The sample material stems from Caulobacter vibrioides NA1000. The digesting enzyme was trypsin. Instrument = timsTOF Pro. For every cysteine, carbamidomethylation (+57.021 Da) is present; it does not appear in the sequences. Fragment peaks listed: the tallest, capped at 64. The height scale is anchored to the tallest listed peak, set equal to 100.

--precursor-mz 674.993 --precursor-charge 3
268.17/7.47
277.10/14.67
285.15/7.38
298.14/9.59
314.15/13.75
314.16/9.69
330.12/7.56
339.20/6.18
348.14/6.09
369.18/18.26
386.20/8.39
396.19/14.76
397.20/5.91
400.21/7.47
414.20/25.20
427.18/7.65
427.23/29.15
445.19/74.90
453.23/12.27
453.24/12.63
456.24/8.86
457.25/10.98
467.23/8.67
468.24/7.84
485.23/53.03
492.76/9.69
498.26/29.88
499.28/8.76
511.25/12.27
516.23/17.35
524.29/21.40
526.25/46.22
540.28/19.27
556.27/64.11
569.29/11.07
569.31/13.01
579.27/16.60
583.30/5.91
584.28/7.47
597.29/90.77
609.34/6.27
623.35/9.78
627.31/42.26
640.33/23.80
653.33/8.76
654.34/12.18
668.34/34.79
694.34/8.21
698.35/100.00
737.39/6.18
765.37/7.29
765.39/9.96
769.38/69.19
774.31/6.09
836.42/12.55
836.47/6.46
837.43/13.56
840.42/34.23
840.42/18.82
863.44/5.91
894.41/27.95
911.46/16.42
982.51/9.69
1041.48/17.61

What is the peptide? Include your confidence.
AAAAEAAAAAAAAPAVEEAPAEE 99%

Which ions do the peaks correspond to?
268.17 is int PAV, 277.10 is y2, 285.15 is b4, 298.14 is int EAP, 330.12 is y3-H2O, 339.20 is int APAV, 348.14 is y3, 369.18 is int EAPA, 386.20 is a5, 396.19 is b5-H2O, 414.20 is b5, 427.18 is y4-H2O, 445.19 is y4, 467.23 is b6-H2O, 485.23 is b6, 516.23 is y5, 526.25 is int PAVEE, 556.27 is b7, 597.29 is int PAVEEA, 627.31 is b8, 698.35 is b9, 769.38 is b10, 774.31 is y7, 840.42 is b11, 911.46 is b12, 982.51 is b13, 1041.48 is y10

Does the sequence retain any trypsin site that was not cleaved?
No missed sites.